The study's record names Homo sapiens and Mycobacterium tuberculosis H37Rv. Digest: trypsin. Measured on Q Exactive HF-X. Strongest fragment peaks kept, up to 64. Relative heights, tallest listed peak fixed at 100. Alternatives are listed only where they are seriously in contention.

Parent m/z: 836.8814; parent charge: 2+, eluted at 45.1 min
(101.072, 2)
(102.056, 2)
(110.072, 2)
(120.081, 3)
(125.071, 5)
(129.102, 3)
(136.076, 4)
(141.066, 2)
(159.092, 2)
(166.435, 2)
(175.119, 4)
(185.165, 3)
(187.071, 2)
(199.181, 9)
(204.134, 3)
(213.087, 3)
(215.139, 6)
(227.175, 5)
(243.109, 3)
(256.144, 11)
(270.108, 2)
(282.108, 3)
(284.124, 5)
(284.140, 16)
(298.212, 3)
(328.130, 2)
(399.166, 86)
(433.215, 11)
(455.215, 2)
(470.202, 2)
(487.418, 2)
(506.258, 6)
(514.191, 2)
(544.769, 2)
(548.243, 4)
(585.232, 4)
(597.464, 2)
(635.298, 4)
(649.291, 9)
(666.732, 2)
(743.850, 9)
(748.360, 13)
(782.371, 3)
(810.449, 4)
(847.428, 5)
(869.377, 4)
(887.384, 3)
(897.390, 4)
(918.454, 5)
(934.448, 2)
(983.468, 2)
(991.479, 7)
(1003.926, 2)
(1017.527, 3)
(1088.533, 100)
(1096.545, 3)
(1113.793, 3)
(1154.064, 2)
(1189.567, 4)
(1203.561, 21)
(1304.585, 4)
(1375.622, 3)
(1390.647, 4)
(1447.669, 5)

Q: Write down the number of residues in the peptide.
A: Number of residues: 16.

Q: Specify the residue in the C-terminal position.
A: R (arginine).

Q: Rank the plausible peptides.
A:
* ADPWDPGSVVTDNSGR [0.99]

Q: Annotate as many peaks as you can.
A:
- Imm-W, 159.092
- y1, 175.119
- b2, 187.071
- internal-DP, 213.087
- internal-PW-CO, 256.144
- internal-DPG, 270.108
- b3, 284.124
- internal-PW, 284.140
- internal-DPW, 399.166
- y4, 433.215
- b4, 470.202
- internal-DPWD, 514.191
- y11(2+), 544.769
- y5, 548.243
- b5, 585.232
- y6, 649.291
- y14(2+), 743.850
- y7, 748.360
- y8, 847.428
- y10, 991.479
- y11, 1088.533
- y12, 1203.561
Probable second peptide in the scan: EIETYHNLLEGGQEDFESSGAGK, 3+, precursor 837.38. Ions: y2 204.134, y6 506.258, y7 635.298, y8 782.371, b7 887.384, y9 897.390